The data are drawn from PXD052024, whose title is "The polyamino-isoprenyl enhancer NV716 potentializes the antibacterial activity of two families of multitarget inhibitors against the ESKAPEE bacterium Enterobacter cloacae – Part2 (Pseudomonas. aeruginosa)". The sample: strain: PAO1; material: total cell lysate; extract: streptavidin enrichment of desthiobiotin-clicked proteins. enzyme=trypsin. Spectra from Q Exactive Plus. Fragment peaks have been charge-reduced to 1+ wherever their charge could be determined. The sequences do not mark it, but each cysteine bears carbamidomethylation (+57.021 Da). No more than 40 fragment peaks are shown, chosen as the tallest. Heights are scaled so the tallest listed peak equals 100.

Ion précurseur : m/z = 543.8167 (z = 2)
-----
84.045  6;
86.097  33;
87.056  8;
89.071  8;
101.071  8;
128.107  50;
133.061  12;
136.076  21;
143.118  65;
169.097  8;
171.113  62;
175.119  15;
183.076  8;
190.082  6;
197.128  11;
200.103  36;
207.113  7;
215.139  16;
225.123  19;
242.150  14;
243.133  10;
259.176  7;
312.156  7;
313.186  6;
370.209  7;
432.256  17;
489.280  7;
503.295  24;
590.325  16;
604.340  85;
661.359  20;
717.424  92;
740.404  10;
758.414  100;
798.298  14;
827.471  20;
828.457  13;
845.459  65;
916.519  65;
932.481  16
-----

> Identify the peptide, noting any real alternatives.
AVAQLTASGLR, probability 99%

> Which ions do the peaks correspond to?
* 717.424 = y7+
* 604.340 = y6+
* 916.519 = y9+
* 143.118 = a2+
* 171.113 = b2+
* 200.103 = int(AQ)
* 86.097 = imm L/I
* 503.295 = y5+
* 827.471 = y8-H2O+
* 432.256 = y4+
* 215.139 = int(LT)
* 175.119 = y1+
* 242.150 = b3+
* 828.457 = y8-NH3+
* 197.128 = int(LT-H2O)
* 101.071 = imm Q
* 370.209 = b4+
* 313.186 = int(AQL)
* 84.045 = imm Q-NH3